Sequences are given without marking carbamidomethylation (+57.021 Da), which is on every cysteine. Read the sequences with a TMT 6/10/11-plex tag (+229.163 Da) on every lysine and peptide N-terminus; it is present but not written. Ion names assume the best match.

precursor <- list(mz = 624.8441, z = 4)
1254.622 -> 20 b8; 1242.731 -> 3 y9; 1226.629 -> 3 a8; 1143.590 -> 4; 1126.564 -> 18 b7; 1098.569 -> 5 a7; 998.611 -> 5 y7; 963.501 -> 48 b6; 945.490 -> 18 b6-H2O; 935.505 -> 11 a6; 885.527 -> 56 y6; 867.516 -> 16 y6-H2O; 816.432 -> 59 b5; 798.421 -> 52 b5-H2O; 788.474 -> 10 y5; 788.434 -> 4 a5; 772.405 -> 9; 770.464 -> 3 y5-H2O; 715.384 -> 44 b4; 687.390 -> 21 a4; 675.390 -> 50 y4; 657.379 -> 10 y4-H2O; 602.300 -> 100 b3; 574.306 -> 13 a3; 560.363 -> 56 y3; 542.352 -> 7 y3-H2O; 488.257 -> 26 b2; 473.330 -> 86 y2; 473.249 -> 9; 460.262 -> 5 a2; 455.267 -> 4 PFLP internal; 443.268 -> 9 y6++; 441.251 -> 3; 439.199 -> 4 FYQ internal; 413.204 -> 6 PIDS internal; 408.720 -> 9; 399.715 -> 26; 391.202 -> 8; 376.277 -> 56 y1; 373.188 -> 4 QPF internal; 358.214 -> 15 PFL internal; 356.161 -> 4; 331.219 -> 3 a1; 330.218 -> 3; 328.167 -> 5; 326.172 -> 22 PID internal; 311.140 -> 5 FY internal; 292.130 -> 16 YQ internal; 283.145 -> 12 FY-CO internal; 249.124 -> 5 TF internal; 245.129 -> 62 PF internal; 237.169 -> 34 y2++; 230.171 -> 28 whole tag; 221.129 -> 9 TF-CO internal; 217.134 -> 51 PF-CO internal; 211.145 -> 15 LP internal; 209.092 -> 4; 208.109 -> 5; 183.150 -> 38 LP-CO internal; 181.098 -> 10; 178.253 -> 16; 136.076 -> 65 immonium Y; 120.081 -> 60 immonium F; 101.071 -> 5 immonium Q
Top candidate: EENITFYQPFLPIDSPK [0.99]
PTMs: only the fixed ones
Chemical formula: C112[13C]8H180N22[15N]2O33
Theoretical neutral mass: 2495.3354 Da
Mass error: +4.8 ppm
Bond coverage: 14 of 16
Species: Desulfitobacterium hafniense
Neutral mass: 2495.347 Da

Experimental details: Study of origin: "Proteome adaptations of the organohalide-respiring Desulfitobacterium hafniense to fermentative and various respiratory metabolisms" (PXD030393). The sample originates from Desulfitobacterium hafniense DCB-2. Recorded for this sample: strain: DCB-2; material: cells; extract: OFF-Gel peptide fraction; fraction: 01. Proteolysis was carried out with trypsin. MS2 spectra: HCD, acquired on Orbitrap Fusion Lumos.